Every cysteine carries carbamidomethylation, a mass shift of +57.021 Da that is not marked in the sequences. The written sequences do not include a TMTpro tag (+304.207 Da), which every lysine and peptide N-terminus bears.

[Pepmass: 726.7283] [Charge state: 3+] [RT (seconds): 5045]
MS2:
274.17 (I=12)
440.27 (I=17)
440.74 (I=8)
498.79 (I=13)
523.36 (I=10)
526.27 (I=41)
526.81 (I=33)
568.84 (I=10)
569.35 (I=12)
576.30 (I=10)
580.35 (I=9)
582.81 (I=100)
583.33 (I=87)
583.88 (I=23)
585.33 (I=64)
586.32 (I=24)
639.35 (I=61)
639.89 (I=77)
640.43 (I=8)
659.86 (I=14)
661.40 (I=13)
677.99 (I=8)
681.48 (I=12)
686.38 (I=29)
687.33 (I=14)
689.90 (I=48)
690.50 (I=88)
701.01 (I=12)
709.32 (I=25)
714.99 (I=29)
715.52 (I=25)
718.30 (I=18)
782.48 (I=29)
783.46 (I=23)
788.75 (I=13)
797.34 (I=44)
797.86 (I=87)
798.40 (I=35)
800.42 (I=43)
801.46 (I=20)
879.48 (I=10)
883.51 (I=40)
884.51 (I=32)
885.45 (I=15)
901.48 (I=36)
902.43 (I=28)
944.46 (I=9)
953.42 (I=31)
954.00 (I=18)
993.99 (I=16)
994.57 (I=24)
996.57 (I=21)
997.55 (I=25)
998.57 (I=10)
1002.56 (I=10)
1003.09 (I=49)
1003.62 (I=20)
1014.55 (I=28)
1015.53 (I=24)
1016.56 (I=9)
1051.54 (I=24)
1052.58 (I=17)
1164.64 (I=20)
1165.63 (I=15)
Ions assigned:
274.17: y2
585.33: y5
686.38: y6
800.42: y7
901.48: y8
1014.55: y9
576.30: b3
879.48: b6
994.57: b7
1051.54: b8
1164.64: b9
582.81: b9²⁺
639.35: b10²⁺
689.90: b11²⁺
797.86: b13²⁺
953.42: b16²⁺
1002.56: b17²⁺
996.57: y9-H2O
997.55: y9-NH3
586.32: y5 iso1
687.33: y6 iso1
801.46: y7 iso1
998.57: y9-NH3 iso1
1052.58: b8 iso1
1165.63: b9 iso1
Possible identities:
1) AAEFGVN[+0.9840]GIITNTPDVVR	98%
Elemental formula: C90[13C]7H157N23[15N]2O31 | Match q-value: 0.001 | Protein: Glycerophosphoryl diester phosphodiesterase (KY5_1899, A0A291Q610) | Protein positions: 275-292 | Measured neutral mass: 2177.163 Da

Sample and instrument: The sample material stems from Streptomyces formicae. The sample: material: whole-cell biomass; medium: SFM agar; time: 5 days growth. The proteins underwent trypsin digestion. Measured on Orbitrap Eclipse (CID). Fragment m/z values are accurate only to about 0.5.